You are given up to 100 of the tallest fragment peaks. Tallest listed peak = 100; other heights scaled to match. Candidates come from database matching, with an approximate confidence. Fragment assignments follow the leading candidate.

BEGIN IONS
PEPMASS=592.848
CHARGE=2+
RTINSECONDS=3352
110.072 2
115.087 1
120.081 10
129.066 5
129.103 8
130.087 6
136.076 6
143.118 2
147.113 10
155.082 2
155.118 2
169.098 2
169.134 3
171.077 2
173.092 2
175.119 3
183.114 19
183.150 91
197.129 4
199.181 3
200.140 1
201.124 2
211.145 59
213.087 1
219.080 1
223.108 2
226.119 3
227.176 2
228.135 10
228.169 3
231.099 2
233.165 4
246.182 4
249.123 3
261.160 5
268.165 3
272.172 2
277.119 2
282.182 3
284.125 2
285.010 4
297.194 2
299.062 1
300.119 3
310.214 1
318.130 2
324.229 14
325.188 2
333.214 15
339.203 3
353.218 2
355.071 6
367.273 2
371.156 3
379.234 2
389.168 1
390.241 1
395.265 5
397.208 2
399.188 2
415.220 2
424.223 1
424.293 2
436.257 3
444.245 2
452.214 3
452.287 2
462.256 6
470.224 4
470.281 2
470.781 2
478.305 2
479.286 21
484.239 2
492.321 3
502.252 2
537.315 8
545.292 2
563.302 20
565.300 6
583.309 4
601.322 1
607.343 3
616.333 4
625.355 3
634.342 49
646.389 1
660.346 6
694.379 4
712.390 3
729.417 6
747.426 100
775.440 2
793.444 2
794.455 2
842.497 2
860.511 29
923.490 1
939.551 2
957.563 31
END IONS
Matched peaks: 147.113 -> y1+, 246.182 -> y2+, 333.214 -> y3+, 462.256 -> y4+, 563.302 -> y5+, 634.342 -> y6+, 747.426 -> y7+, 860.511 -> y8+, 957.563 -> y9+, 479.286 -> y9++, 129.066 -> b2+, 228.135 -> b3+, 325.188 -> b4+, 129.103 -> y1-H2O+, 130.087 -> y1-NH3+, 228.169 -> y2-H2O+, 444.245 -> y4-H2O+, 545.292 -> y5-H2O+, 616.333 -> y6-H2O+, 729.417 -> y7-H2O+, 842.497 -> y8-H2O+, 939.551 -> y9-H2O+, 470.281 -> y9-H2O++, 200.140 -> a3+, 297.194 -> a4+, 155.082 -> internal-AT-H2O, 169.134 -> internal-VP-CO, 173.092 -> internal-AT, 183.150 -> internal-PL-CO, 197.129 -> internal-VP, 199.181 -> internal-LL-CO, 211.145 -> internal-PL, 213.087 -> internal-TE-H2O, 227.176 -> internal-LL, 231.099 -> internal-TE, 268.165 -> internal-AVP, 300.119 -> internal-TES-H2O, 310.214 -> internal-VPL, 318.130 -> internal-TES, 324.229 -> internal-PLL, 389.168 -> internal-ATES, 395.265 -> internal-PLLA, 415.220 -> internal-LATE, 625.355 -> internal-PLLATE, 470.781 -> y9-H2O++ M+1
Peptide: GAVPLLATESVK (99%)
Theoretical neutral mass: 1183.6812 Da
Explained intensity: 76%
Species: Homo sapiens
Order not fixed by the main ion series: G1-A2

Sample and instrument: The sample was taken from Homo sapiens. The fragmentation method was HCD.